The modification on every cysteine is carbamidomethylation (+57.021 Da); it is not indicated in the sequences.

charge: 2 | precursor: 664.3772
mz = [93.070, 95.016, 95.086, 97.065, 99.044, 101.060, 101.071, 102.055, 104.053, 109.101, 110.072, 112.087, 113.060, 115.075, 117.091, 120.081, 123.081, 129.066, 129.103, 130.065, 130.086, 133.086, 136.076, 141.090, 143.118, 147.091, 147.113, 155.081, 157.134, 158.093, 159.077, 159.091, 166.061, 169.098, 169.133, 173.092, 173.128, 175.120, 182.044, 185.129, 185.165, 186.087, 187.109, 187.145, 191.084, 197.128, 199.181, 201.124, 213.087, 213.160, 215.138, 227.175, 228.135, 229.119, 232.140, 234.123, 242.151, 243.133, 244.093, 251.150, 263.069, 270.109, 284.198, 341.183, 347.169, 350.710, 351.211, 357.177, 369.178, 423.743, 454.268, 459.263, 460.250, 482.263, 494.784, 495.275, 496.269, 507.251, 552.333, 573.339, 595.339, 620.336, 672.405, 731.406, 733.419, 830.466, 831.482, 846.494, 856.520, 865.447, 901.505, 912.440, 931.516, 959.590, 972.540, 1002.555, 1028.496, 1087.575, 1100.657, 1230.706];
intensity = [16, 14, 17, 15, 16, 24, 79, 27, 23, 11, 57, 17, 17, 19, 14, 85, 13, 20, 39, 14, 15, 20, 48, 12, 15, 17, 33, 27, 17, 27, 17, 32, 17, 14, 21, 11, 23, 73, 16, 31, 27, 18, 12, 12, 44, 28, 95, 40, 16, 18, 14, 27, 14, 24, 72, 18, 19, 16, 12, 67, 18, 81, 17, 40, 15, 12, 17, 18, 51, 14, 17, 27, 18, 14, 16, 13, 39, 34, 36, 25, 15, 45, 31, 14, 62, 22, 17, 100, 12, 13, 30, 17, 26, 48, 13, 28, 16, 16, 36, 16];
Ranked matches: {"PGDVLLLLSTSGR": 0.90}
Elemental formula: C58H102N16O19
Mass error: -8.2 ppm
Share of listed intensity explained: 23%
Bond coverage: 10 of 12
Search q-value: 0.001
Protein's organism: Streptomyces rimosus
Observed mass: 1326.740 Da
Stretches of unproven order: S9-S11
Ion assignments: y1 at 175.120, y2 at 232.140, y5 at 507.251, y6 at 620.336, y7 at 733.419, y9 at 959.590, y12 at 1230.706, b2 at 155.081, b3 at 270.109, b4 at 369.178, b5 at 482.263, b6 at 595.339, y1-NH3 at 158.093, a4 at 341.183, a5 at 454.268, R-NH3 immonium at 112.087

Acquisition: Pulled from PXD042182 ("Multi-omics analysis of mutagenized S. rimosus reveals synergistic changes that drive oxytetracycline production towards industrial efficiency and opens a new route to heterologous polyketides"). The sample was prepared from Streptomyces rimosus subsp. rimosus. Conditions of this sample: material: cells. The enzyme used for digestion was trypsin. Source instrument: Q Exactive HF. These are deconvoluted peaks, so an ion of higher charge, the precursor included, can appear at its 1+ m/z.